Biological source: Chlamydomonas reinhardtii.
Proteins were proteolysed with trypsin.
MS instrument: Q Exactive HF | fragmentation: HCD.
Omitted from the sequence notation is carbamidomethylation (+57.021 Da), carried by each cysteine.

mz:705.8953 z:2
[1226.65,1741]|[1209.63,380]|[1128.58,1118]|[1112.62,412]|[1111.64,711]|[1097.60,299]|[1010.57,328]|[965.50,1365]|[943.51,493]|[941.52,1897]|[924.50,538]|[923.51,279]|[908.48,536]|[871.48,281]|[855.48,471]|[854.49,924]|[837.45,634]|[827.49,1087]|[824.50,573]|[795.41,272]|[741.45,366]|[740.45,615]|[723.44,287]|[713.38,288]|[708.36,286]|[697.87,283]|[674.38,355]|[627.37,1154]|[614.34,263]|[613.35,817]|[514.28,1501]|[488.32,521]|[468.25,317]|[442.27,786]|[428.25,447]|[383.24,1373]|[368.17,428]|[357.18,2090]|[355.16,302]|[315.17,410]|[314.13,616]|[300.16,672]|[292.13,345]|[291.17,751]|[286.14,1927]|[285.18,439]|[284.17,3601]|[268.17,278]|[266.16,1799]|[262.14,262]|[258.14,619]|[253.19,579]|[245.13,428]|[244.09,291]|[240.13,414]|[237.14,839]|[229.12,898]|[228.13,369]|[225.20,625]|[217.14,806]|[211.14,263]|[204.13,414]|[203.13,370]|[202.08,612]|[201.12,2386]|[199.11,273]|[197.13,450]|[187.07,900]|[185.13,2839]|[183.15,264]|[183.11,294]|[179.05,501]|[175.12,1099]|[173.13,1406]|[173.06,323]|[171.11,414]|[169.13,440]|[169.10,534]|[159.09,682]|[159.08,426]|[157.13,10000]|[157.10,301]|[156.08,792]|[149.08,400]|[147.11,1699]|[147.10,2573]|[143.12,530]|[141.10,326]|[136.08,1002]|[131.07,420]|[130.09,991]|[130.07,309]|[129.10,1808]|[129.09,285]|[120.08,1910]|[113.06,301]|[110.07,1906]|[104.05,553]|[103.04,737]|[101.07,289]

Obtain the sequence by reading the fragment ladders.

Precursor: m/z 705.8953; charge: 2+; neutral mass: 1409.776 Da.

The y series is read from the C-terminus and starts from water plus a proton (19.018):
y1 147.11: +128.09 = K
y2 284.17: +137.06 = H
y3 383.24: +99.07 = V
y4 514.28: +131.04 = M
y5 627.37: +113.09 = L/I
y6 740.45: +113.08 = L/I
y8 941.52: +201.07 = a gap, perhaps N + S
y10 1111.64: +170.12 = a gap, perhaps A + V, or G + L/I
y11 1226.65: +115.01 = D
The whole peptide (MH+) lies 184.13 above the last y ion, matching a gap, perhaps A + L/I

The b series is read from the N-terminus and starts from a proton (1.007):
b2 185.13: +184.12 = a gap, perhaps A + L/I
b3 300.16: +115.03 = D
b4 357.18: +57.02 = G

b 357.18 plus y 941.52 differs from the neutral mass plus two protons by 113.09 = L/I

Reading, N- to C-terminus: (184.12 Da)DGL(201.07 Da)LLMVHK (unresolved stretches are given as masses). Each L may be isoleucine.

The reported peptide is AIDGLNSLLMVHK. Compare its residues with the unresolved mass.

AI weighs 184.121, for the gap of 184.12.
NS weighs 201.075, for the gap of 201.07.
Peptide mass: 1409.770 Da (calculated).

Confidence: secure, 99%
Assignments: imm(M) = 104.05, imm(H) = 110.07, y1-H2O = 129.10, y1-NH3 = 130.09, int. GL-CO = 143.12, y1 = 147.11, a2 = 157.13, int. GL = 171.11, int. DG = 173.06, int. SL-CO = 173.13, int. SL-H2O = 183.11, b2 = 185.13, int. SL = 201.12, int. NS = 202.08, int. LM-CO = 217.14, int. LN = 228.13, int. ID = 229.12, int. VH = 237.14, int. LM = 245.13, y2-H2O = 266.16, y2 = 284.17, int. IDG = 286.14, b3 = 300.16, int. LNS = 315.17, b4 = 357.18, int. MVH = 368.17, y3 = 383.24, int. LNSL = 428.25, y4 = 514.28, y5 = 627.37, y6 = 740.45, y8-H2O = 923.51, y8-NH3 = 924.50, y8 = 941.52, y10 = 1111.64, y11-NH3 = 1209.63, y11 = 1226.65